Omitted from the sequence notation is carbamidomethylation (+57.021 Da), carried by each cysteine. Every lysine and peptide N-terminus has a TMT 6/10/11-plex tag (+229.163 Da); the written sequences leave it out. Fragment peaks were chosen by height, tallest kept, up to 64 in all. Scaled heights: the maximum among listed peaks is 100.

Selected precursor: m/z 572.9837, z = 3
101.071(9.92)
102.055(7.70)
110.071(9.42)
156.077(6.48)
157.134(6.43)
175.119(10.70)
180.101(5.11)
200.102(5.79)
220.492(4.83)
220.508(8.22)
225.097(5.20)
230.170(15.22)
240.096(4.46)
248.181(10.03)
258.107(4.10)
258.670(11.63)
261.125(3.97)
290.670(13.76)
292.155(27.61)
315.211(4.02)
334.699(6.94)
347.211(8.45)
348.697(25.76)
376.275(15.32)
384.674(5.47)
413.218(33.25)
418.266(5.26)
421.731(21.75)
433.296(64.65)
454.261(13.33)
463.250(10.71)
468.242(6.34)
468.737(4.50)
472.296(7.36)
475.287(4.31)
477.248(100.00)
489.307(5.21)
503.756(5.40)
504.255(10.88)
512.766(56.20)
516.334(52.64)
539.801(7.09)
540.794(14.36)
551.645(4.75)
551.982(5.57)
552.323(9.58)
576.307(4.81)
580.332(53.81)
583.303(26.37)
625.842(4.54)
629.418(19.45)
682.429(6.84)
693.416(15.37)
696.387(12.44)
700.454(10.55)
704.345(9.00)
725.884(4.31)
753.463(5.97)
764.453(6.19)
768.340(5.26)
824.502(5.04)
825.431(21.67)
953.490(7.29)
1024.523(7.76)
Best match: SHELEQAIM(+15.99)GK (firm)
Monoisotopic mass: 1715.9282 Da; Precursor error: +0.6 ppm; Intensity explained: 77%; Bonds covered: 9 of 10; Protein match: Xanthine dehydrogenase family protein subunit M (DQK91_14280, A0A6P1ZIL5); Location: 272-282; Protein's organism: Oceanidesulfovibrio marinus; Precursor neutral mass: 1715.929 Da; Stretches of unproven order: S1-H2
Fragment annotation:
  376.275 y1 +K
  433.296 y2 +G
  580.332 y3 +M(+15.99)
  290.670 y3(2+)
  693.416 y4 +I
  347.211 y4(2+)
  764.453 y5 +A
  454.261 b2 +SH
  583.303 b3 +E
  292.155 b3(2+)
  696.387 b4 +L
  348.697 b4(2+)
  825.431 b5 +E
  413.218 b5(2+)
  953.490 b6 +Q
  477.248 b6(2+)
  1024.523 b7 +A
  512.766 b7(2+)
  516.334 y3-CH4SO
  258.670 y3-CH4SO(2+)
  629.418 y4-CH4SO
  315.211 y4-CH4SO(2+)
  700.454 y5-CH4SO
  468.242 b6-H2O(2+)
  468.737 b6-NH3(2+)
  503.756 b7-H2O(2+)
  504.255 b7-NH3(2+)
  200.102 internal-QA
  240.096 internal-EQ-H2O
  258.107 internal-EQ
  261.125 internal-IM(+15.99)
  101.071 immonium Q
  102.055 immonium E
  110.071 immonium H
  230.170 cleaved tag

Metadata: Organism: Oceanidesulfovibrio marinus. Sample details: run type: fraction series; strain: CS1; material: cells. Digest: trypsin. The peptide ions were fragmented by HCD; the mass spectrometer was Q Exactive Plus.